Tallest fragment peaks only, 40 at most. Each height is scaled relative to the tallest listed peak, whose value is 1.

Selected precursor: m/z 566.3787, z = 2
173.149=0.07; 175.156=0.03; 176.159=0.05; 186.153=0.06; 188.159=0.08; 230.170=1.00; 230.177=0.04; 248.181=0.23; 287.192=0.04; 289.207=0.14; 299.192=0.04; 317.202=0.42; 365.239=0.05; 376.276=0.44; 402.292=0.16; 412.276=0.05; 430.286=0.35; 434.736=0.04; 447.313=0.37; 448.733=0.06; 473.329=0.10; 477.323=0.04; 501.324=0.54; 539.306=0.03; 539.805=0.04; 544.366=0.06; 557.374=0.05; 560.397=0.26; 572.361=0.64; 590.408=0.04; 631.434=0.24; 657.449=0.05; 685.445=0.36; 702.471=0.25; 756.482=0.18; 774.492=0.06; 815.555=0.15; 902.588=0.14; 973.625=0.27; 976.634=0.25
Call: [TMT6plex]-SLAALAK[TMT6plex], 99%
Error: -0.0 ppm | Intensity explained: 78% | Cleavages seen: 6 of 6 | From protein: Large ribosomal subunit protein bL20m (Mrpl20, A6IUS6) | Location: 115-121 | Organism: Rattus norvegicus | Neutral mass: 1130.743 Da
Explained peaks: 230.170 is tag ion; 289.207 is a1; 317.202 is b1; 376.276 is y1; 402.292 is a2; 412.276 is b2-H2O; 430.286 is b2; 447.313 is y2; 473.329 is a3; 501.324 is b3; 544.366 is a4; 557.374 is prec-H2O++; 560.397 is y3; 572.361 is b4; 631.434 is y4; 657.449 is a5; 685.445 is b5; 702.471 is y5; 756.482 is b6; 815.555 is y6

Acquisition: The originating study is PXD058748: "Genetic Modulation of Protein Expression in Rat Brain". The sample derives from Rattus norvegicus. Conditions of this sample: material: whole brain. Peptides were generated by digestion with trypsin. The spectra come from Orbitrap Fusion, and fragmentation was by HCD.